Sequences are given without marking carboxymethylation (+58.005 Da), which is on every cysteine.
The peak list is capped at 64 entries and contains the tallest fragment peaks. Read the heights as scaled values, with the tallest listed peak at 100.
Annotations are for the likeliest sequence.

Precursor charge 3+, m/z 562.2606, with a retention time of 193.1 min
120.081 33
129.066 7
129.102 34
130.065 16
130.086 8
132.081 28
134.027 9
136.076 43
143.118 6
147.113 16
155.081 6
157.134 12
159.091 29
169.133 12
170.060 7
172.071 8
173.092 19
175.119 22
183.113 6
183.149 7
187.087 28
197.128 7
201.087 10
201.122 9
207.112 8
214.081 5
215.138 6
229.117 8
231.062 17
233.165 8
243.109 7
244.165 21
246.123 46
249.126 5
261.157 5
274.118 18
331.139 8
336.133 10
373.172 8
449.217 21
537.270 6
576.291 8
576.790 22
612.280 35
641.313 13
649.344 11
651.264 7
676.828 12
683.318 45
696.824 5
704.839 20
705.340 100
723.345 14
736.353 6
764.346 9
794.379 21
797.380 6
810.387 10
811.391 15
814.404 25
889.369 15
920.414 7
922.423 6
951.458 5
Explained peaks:
y1: 175.119
y2: 336.133
y3: 449.217
y4: 612.280
y5: 683.318
b2: 172.071
b3: 243.109
b8: 889.369
int. KED: 373.172
imm. Y: 136.076
Suggested sequence: GNALKEDCIAYICR 0.99
PTMs: only the fixed ones
Elemental formula: C70H113N19O25S2
Intensity explained: 21%
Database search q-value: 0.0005
Observed mass: 1683.760 Da
Order not shown by the fragments: G1-N2, L4-C8

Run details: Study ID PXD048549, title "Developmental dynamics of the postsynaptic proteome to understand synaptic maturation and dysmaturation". Organisms in this study: Callithrix jacchus and Mus musculus. The study tracks how the protein composition of the postsynaptic density changes during brain development in mice (2 to 12 weeks) and common marmosets (0 to 24 months) using label-free proteomics of purified postsynaptic density fractions. This dataset holds a single marmoset brain run, so it supports no within-dataset comparison. Experimental condition: health: normal; time: adult; extract: postsynaptic density fraction. The peptides result from digestion with trypsin. The peptide ions were fragmented by HCD; the mass spectrometer was Q Exactive HF-X.